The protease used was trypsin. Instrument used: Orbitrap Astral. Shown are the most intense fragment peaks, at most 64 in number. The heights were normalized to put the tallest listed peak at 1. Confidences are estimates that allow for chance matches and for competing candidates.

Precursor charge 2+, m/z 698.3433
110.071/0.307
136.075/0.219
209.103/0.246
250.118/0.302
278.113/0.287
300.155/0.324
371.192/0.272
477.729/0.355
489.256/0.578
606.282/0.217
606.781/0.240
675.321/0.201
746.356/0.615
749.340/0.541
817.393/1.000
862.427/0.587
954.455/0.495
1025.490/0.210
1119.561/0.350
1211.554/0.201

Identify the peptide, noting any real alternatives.
ALDAAHAAADAWGR (99%)

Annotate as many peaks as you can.
110.071 is immonium H; 209.103 is int(AH); 300.155 is b3; 371.192 is b4; 477.729 is y9++; 489.256 is y4; 606.282 is y12++; 606.781 is y12++ M+1; 675.321 is y6; 746.356 is y7; 817.393 is y8; 954.455 is y9; 1025.490 is y10; 1211.554 is y12

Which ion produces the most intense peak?
The peak at m/z 817.393 is assigned to y8, which represents the last 8 residues (AAADAWGR), charge 1+.

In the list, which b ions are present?
b3 and b4.

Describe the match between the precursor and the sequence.
Calculated m/z 698.3418 implies an error of +2.1 ppm.